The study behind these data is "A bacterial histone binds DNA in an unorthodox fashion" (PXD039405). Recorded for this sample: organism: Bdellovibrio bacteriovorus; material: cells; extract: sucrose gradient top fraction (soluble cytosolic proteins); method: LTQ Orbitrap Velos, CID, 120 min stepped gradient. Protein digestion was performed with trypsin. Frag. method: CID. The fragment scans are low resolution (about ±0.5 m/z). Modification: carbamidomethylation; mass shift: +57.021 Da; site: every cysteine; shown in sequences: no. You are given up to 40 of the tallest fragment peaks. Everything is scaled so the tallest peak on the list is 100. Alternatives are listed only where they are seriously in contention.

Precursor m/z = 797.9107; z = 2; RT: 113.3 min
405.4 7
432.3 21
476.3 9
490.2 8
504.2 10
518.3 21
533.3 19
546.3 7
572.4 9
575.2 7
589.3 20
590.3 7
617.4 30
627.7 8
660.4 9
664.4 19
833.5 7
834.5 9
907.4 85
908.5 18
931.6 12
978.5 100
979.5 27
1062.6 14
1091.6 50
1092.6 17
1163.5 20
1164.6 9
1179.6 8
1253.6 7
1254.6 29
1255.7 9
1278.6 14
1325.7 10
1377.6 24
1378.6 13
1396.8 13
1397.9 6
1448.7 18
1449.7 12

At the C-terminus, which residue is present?
Lysine, written K.

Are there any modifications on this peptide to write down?
Nope.

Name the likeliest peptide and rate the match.
VVAAYLADQMTDVAK
Certainty: very strong
Alternatives: n/a

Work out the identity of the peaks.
{"y4": 432.3, "y5": 533.3, "y6": 664.4, "y8": 907.4, "y9": 978.5, "y9++": 490.2, "y10": 1091.6, "y10++": 546.3, "y11": 1254.6, "y11++": 627.7, "y12": 1325.7, "y13": 1396.8, "b5": 504.2, "b6": 617.4, "b9": 931.6, "b10": 1062.6, "b11": 1163.5, "b12": 1278.6, "b13": 1377.6, "b14": 1448.7, "a5": 476.3, "a6": 589.3, "a7": 660.4, "y8 iso1": 908.5, "y9 iso1": 979.5, "y10 iso1": 1092.6, "b11 iso1": 1164.6, "y11 iso1": 1255.7, "b13 iso1": 1378.6, "y13 iso1": 1397.9, "b14 iso1": 1449.7}

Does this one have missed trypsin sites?
No missed cleavages.